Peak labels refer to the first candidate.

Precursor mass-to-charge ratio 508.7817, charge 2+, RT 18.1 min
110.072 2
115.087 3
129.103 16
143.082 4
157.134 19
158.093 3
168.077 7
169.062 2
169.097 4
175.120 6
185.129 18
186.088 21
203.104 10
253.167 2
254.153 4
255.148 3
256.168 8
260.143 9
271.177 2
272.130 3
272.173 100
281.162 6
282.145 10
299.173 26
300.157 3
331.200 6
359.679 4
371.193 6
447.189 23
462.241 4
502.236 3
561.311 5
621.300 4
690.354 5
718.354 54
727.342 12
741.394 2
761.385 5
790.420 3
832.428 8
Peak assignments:
| m/z | ion |
|---|---|
| 203.104 | y2 |
| 331.200 | y3 |
| 462.241 | y4 |
| 561.311 | y5 |
| 281.162 | y5 2+ |
| 690.354 | y6 |
| 761.385 | y7 |
| 832.428 | y8 |
| 185.129 | b2 |
| 256.168 | b3 |
| 157.134 | a2 |
| 282.145 | AEV-H2O internal |
| 300.157 | AEV internal |
| 371.193 | AAEV internal |
Leading candidate: ALAAEVMKPS
Match probability: 0.90
Molecular formula: C44H77N11O14S; Explained intensity: 26%; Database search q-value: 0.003; Neutral mass: 1015.549 Da; Peptide ends: one end was not made by the enzyme; Residues whose order the peaks leave open: A1-L2, P9-S10

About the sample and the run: Sample origin: Desulfofundulus sp. TPOSR. Recorded for this sample: strain: TPOSR (DSM 110707); genome: GCF_011393055.1; material: cells; treatment: lactate (20 mM) as electron donor; time: mid-exponential phase. Enzymatic digestion was performed using trypsin. Tandem mass spectra were obtained on Orbitrap Exploris 480 by means of HCD fragmentation.